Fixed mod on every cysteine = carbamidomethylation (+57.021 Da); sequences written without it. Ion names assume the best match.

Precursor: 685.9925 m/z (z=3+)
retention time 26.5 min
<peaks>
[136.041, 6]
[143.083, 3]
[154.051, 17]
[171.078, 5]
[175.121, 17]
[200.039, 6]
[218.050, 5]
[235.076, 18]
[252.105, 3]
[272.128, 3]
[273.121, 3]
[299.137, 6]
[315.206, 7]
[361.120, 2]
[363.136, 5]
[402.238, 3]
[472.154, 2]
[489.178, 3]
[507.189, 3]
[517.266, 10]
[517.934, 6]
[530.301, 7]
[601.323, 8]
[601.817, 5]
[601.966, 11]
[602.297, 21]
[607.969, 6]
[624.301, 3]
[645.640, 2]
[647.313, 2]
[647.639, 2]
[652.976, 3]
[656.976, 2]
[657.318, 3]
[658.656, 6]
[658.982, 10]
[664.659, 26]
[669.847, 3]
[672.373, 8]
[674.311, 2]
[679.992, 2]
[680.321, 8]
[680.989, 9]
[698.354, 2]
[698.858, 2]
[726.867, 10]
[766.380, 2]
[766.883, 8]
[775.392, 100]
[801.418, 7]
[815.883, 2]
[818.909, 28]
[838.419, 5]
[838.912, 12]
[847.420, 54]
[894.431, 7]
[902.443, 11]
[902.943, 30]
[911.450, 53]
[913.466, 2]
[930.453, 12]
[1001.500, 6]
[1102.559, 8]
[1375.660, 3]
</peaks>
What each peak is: 775.392: y15++ | 847.420: y17++ | 911.450: y18++ | 902.943: y18-NH3++ | 818.909: y16++ | 664.659: precursor-CH4SO+++ | 235.076: b2 | 175.121: y1 | 838.912: y17-NH3++ | 902.443: y18-H2O++ | 726.867: y14++ | 680.321: precursor-NH3+++ | 766.883: y15-NH3++ | 607.969: y18+++ | 299.137: b3-CH4SO | 363.136: b3 | 171.078: b2-CH4SO | 838.419: y17-H2O++ | 143.083: internal AA | 507.189: b5 | 273.121: y2-NH3 | 669.847: y12++ | 489.178: b5-H2O | 698.858: y13++ 13C | 679.992: precursor-H2O+++ | 766.380: y15-H2O++ | 698.354: y13++ | 913.466: y9-H2O
First choice: SM(+15.99)QGSPGGHNRPGTLMAADR
Confidence: strong, 90%
Next best: none
Modified residues: oxidation on M2; Elemental formula: C81H134N30O29S2; Calculated mass: 2054.9374 Da; Protein match: G protein pathway suppressor 2 (GPS2, Q13227); Residues: 130-149; Species: Homo sapiens; Measured neutral mass: 2054.956 Da

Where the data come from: Sample organism: Homo sapiens. The spectra were recorded with HCD fragmentation.